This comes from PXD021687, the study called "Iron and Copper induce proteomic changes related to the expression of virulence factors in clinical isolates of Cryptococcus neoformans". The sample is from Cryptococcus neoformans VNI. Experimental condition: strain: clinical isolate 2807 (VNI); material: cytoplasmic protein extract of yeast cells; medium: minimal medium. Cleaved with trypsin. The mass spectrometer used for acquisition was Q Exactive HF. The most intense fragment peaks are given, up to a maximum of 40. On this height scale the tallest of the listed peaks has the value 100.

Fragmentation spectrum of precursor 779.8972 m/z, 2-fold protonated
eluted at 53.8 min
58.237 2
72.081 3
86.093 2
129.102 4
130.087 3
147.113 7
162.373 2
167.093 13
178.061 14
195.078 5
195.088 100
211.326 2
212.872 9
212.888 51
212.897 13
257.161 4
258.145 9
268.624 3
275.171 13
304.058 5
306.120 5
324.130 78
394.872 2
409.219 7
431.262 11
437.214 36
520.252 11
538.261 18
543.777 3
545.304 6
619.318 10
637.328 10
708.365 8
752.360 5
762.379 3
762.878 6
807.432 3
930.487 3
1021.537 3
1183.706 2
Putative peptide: GHELTVDVYNGVQK
Assignment confidence: 99%
Molecular formula: C68H107N19O23
Calculated mass: 1557.7787 Da
Intensity explained: 74%
Bonds covered: 11 of 13
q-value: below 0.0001
Protein: Glucose-methanol-choline oxidoreductase (CNAG_05258, J9VS38)
Species: Cryptococcus neoformans
Precursor neutral mass: 1557.780 Da
Order not shown by the fragments: G1-H2, G11-V12
Annotation:
m/z 195.09: b2
m/z 324.13: b3
m/z 437.21: b4
m/z 538.26: b5
m/z 167.09: a2
m/z 275.17: y2
m/z 431.26: y4
m/z 520.25: b5-H2O
m/z 619.32: b6-H2O
m/z 637.33: b6
m/z 258.15: y2-NH3
m/z 708.37: y6
m/z 409.22: a4
m/z 147.11: y1
m/z 545.30: y5
m/z 306.12: b3-H2O
m/z 752.36: b7
m/z 129.10: y1-H2O
m/z 257.16: y2-H2O
m/z 807.43: y7
m/z 72.08: V immonium
m/z 130.09: y1-NH3
m/z 1021.54: y9